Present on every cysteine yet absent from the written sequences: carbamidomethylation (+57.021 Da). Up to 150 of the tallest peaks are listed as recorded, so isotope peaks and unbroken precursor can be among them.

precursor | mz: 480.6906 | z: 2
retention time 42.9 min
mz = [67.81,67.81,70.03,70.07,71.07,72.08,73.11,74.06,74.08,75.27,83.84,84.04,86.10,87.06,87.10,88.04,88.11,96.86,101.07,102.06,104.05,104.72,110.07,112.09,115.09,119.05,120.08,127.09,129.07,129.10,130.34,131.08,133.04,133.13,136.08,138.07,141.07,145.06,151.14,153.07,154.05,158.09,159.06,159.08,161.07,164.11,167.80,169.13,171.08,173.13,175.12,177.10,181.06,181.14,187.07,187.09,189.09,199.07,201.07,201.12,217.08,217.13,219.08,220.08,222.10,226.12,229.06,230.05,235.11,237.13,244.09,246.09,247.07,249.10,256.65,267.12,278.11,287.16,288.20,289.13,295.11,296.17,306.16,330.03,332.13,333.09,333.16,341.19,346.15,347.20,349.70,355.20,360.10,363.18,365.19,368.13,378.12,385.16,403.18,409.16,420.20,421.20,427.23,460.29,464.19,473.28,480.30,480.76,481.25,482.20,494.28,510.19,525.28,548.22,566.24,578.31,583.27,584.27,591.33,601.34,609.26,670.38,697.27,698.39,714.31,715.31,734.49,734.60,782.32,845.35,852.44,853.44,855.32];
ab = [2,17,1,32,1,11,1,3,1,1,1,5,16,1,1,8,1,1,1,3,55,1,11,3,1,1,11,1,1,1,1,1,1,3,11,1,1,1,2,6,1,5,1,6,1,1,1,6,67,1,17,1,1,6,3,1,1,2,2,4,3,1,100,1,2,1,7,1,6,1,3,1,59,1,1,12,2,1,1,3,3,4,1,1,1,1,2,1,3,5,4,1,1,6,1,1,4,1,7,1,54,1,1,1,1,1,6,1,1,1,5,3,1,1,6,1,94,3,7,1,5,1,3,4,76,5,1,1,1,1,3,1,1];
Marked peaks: 219.08 a2; 583.27 y5; 714.31 y6; 247.07 b2; 104.05 immonium M; 420.20 y4; 175.12 y1; 267.12 int. MY-28; 136.08 immonium Y; 88.04 a1; 403.18 y4-17; 229.06 b2-18; 566.24 y5-17; 363.18 y3; 715.31 y6 iso1; 158.09 y1-17; 378.12 b3; 584.27 y5 iso1; 289.13 y2-17; 346.15 y3-17; 112.09 immonium R-17; 295.11 int. MY; 278.11 int. YGG; 409.16 int. MYGG; 246.09 int. GGM; 306.16 y2; 220.08 a2 iso1; 421.20 y4 iso1; 845.35 y7; 360.10 b3-18
Top candidate: DMMYGGMR 99%
Modified residues: none
Elemental formula: C38H61N11O12S3
Matched intensity: 62%
Bonds covered: 7 of 7
Protein match: Citrate synthase, mitochondrial (CS, O75390)
Taxon: Homo sapiens
Precursor neutral mass: 959.367 Da
Order not fixed by the main ion series: none

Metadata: The sample is from Homo sapiens. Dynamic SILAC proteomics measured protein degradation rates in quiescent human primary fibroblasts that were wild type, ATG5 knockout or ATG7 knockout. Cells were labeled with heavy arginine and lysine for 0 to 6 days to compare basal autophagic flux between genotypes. Recorded for this sample: strain: HCA2-hTert; material: primary fibroblasts; genotype: wild type; treatment: heavy SILAC labeling (13C6 Arg, 13C6 Lys); time: 4 days of labeling; medium: SILAC MEM with 15% dialyzed FBS; setting: confluent quiescent culture; fraction: 4. Fragmented by HCD.